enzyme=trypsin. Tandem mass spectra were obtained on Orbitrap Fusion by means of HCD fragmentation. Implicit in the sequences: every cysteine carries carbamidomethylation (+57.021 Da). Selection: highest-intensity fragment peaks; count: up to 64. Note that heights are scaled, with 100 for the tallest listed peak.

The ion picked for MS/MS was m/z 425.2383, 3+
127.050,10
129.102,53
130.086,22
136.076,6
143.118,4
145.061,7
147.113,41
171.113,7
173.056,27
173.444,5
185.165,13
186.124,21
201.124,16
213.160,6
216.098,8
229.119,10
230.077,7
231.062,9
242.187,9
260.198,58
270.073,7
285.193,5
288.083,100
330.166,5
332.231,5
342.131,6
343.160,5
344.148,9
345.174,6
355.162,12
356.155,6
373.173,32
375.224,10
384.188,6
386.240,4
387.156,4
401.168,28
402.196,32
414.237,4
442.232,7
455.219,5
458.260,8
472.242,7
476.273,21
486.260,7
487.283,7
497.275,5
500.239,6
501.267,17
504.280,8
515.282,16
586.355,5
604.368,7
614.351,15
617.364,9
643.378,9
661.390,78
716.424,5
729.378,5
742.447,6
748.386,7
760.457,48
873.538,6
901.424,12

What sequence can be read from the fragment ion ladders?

The precursor sits at m/z 425.2383 with charge 3+, so the neutral mass is 1272.693 Da.

Stepping through the y ions from the C-terminus, beginning from water plus a proton (19.018):
y1 147.113: +128.095 = K
y2 260.198: +113.085 = L/I
y3 375.224: +115.026 = D
y4 476.273: +101.049 = T
y5 604.368: +128.095 = K
y6 661.390: +57.022 = G
y7 760.457: +99.067 = V
y8 873.538: +113.081 = L/I
What is left from the last y ion to MH+: 400.16 = a stretch of undetermined residues

b ions: N-terminus first, starting mass one proton (1.007):
b2 171.113: +170.106 = tentatively A + V, or G + L/I, order unknown
b4 401.168: +230.055 = possibly D + D

Putting the steps together: [170.106][230.055]LVGKTDLK. This is not a full sequence. Any L could be I.

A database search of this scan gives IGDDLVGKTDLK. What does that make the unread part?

The gap of 170.106 is IG, calculated 170.106.
The gap of 230.055 is DD, calculated 230.054.
The whole peptide comes to 1272.693 Da, against 1272.693 measured.

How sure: 99%
Peaks accounted for: 147.11 (y1), 260.20 (y2), 375.22 (y3), 476.27 (y4), 604.37 (y5), 661.39 (y6), 760.46 (y7), 873.54 (y8), 171.11 (b2), 401.17 (b4), 129.10 (y1-H2O), 130.09 (y1-NH3), 242.19 (y2-H2O), 458.26 (y4-H2O), 586.36 (y5-H2O), 643.38 (y6-H2O), 742.45 (y7-H2O), 143.12 (a2), 373.17 (a4), 285.19 (internal-VGK), 288.08 (internal-GDD), 330.17 (internal-TDL), 344.15 (internal-DDL), 386.24 (internal-VGKT), 402.20 (internal-GKTD)
Probably mixed in: IVDNIVIGDGKK/3 at m/z 424.25, with 213.16 (b2), 332.23 (y3), 442.23 (b4), 504.28 (y5), 617.36 (y6)